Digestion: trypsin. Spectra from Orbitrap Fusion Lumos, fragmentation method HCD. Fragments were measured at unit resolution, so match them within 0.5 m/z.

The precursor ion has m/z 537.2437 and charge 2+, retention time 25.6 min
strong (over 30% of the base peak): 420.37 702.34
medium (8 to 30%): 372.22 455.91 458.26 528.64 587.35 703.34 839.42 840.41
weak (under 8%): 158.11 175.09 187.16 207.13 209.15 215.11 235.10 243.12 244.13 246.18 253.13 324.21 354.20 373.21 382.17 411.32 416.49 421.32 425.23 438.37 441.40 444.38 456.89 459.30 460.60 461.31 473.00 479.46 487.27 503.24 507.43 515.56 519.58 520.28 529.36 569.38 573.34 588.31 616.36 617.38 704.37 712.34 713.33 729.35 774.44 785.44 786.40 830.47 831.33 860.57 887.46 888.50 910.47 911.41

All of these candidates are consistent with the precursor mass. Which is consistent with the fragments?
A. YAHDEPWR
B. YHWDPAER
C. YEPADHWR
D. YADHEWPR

A fits best.

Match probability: 99%
Peak assignments: 175.09 (y1) | 458.26 (y3) | 587.35 (y4) | 702.34 (y5) | 839.42 (y6) | 420.37 (y6^2) | 910.47 (y7) | 455.91 (y7^2) | 235.10 (b2) | 372.22 (b3) | 487.27 (b4) | 616.36 (b5) | 713.33 (b6) | 158.11 (y1-NH3) | 569.38 (y4-H2O) | 354.20 (b3-H2O) | 207.13 (a2) | 373.21 (b3+i) | 617.38 (b5+i) | 703.34 (y5+i) | 840.41 (y6+i) | 911.41 (y7+i)